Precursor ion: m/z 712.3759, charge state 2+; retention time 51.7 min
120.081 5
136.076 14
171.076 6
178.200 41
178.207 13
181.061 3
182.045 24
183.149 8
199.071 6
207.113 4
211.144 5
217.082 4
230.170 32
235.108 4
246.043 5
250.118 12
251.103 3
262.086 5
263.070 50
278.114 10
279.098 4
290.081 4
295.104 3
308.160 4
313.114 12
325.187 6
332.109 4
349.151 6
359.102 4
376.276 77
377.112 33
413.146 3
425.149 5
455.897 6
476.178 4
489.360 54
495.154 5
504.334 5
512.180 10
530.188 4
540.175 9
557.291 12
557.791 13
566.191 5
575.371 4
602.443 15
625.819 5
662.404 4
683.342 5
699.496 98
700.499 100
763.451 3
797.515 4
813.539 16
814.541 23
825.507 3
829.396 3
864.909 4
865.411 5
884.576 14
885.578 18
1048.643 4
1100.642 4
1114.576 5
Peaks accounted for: y1+ +K(tmt) 376.276; y2+ +I 489.360; y3+ +I 602.443; y4+ +P 699.496; y5+ +N 813.539; y6+ +A 884.576; b2+ +DM(ox) 263.070; b3+ +N 377.112; b4+ +Y 540.175; b2-CH4SO+ 199.071; b3-CH4SO+ 313.114; b3-H2O+ 359.102; b4-CH4SO+ 476.178; a4+ 512.180; internal PI-CO 183.149; internal YA-CO 207.113; internal PI 211.144; internal YA 235.108; internal NY-CO 250.118; internal M(ox)N 262.086; internal NY 278.114; internal NPI 325.187; internal NYA 349.151; internal M(ox)NY 425.149; Y immonium 136.076; whole tag 230.170
Possible identities:
* DM(ox)NYANPIIK(tmt) [firm]
Modifications: oxidation on M2 and a TMT 6/10/11-plex tag on K10
Elemental formula: C60[13C]4H103N14[15N]O19S
Precursor mass error: -0.5 ppm
Taxon: Mus musculus

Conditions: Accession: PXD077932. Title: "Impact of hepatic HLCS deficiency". Origin (species): Mus musculus. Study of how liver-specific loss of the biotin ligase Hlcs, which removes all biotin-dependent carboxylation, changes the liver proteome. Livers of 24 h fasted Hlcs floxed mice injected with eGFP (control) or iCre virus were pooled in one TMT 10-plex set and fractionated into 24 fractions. Recorded for this sample: run type: fraction series; material: liver; genotype: Hlcs floxed; time: 24 h fasted; tmt mix: eGFP-injected control and iCre-injected Hlcs liver knockout; fraction: 19. Proteolysis: trypsin. The instrument in this experiment was Orbitrap Fusion Lumos; ions were fragmented by HCD.